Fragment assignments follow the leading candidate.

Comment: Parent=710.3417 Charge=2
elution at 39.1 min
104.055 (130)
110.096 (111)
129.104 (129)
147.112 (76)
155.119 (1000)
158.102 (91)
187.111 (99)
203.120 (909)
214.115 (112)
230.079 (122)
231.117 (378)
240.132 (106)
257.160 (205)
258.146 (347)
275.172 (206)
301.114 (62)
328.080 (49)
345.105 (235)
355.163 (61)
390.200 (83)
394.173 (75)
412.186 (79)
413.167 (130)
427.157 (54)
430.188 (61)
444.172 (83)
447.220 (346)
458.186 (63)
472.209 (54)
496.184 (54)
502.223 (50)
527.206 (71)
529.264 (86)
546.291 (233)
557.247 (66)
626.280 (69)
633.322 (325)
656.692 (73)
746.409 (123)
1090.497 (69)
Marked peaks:
y1+ 147.112
y2+ 275.172
y3+ 390.200
y4+ 447.220
y5+ 546.291
y6+ 633.322
y7+ 746.409
y10+ 1090.497
b2+ 231.117
y1-H2O+ 129.104
y2-H2O+ 257.160
y2-NH3+ 258.146
y5-NH3+ 529.264
a2+ 203.120
int ND 230.079
int GDQ 301.114
int NDD 345.105
int VNDD 444.172
int NDDL 458.186
Imm-M 104.055
Possible peptides:
1. VMVNDDLSVGDQK (confidence 0.99)
PTMs: none | Theoretical neutral mass: 1418.6711 Da | Precursor error: -1.6 ppm | Share of listed intensity explained: 63% | Source protein: NADH:ubiquinone reductase (non-electrogenic) (Cgl1465, Q79VG1) | Position in protein: 301-313 | Protein's organism: Corynebacterium glutamicum | Observed mass: 1418.669 Da

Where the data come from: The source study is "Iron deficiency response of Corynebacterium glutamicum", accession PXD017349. Origin (species): Corynebacterium glutamicum ATCC 13032. Recorded for this sample: strain: ATCC 13032; genotype: wild type; material: cells; medium: glucose minimal medium; time: late exponential phase; treatment: regular iron; dose: 36 µM iron. The enzyme used for digestion was trypsin. The instrument used was TripleTOF 6600.